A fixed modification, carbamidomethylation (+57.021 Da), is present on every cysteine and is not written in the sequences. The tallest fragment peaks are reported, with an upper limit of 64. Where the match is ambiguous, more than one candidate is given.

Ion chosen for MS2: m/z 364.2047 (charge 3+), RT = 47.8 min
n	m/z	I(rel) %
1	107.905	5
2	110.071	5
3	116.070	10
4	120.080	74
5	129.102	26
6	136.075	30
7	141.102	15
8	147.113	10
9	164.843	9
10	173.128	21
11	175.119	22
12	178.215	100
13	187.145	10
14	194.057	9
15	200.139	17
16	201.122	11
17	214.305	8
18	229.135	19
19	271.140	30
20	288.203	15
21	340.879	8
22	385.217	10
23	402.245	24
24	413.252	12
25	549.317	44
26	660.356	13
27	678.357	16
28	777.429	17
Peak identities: 120.080 = imm(F), 175.119 = y1, 288.203 = y2, 385.217 = y3-NH3, 402.245 = y3, 413.252 = b3, 549.317 = y4, 660.356 = y5-H2O, 678.357 = y5, 777.429 = y6
Candidate: AK[GG]VEFNIR, 0.99
Mods: a diglycine remnant of ubiquitin on K2
Chemical formula: C48H79N15O14
Cleavages seen: 6 of 7
Protein match: SERPINE1 mRNA-binding protein 1 (SERBP1, Q8NC51)
Protein's organism: Homo sapiens
Measured neutral mass: 1089.592 Da
Order not shown by the fragments: A1-K2

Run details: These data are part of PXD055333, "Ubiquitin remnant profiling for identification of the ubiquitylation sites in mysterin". This one is from Homo sapiens. Cleaved with trypsin. The instrument in this experiment was Orbitrap Fusion Lumos; ions were fragmented by HCD.